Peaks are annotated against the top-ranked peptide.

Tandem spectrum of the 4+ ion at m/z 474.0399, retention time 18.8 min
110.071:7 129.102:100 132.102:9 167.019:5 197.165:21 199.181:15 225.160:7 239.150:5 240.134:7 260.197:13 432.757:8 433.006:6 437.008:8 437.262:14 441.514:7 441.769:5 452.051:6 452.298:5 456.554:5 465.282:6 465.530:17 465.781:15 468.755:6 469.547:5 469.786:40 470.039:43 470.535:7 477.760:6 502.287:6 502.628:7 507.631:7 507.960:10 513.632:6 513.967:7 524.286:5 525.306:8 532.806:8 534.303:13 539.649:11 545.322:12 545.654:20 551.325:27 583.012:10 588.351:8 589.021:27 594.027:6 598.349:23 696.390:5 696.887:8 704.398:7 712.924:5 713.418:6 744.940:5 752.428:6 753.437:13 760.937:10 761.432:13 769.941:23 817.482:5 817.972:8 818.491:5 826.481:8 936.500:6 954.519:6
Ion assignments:
y1 +L: 132.10
y2 +K: 260.20
y8: 954.52
y8 2+: 477.76
y9 2+ +L: 534.30
y10 2+ +K: 598.35
y12 2+ +TK: 712.92
y13 2+ +N: 769.94
y13 3+: 513.63
y14 2+ +I: 826.48
y14 3+: 551.33
y15 3+ +I: 589.02
b14 2+: 817.48
b14 3+: 545.32
y8-H2O: 936.50
y8-H2O 2+: 468.76
y13-H2O 2+: 760.94
y13-NH3 2+: 761.43
y14-NH3 2+: 817.97
b2-NH3: 225.16
b13-NH3 2+: 744.94
p-NH3 4+: 469.79
H immonium: 110.07
p-NH3 4+ iso1: 470.04
y13 3+ iso1: 513.97
b14 3+ iso1: 545.65
Proposed sequence: KIINTKKLSARDHQKL [0.99]
Formula: C83H149N27O23; Calculated mass: 1892.1320 Da; Precursor error: -0.8 ppm; Intensity explained: 47%; Cleavages seen: 9 of 15; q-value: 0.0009

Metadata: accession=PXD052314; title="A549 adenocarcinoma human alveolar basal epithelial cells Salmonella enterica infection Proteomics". Organisms in this study: Escherichia coli and Homo sapiens. Experimental condition: strain: A549; material: cells. Undigested sample; no protease applied. MS/MS on Orbitrap Exploris 480, fragmentation by HCD.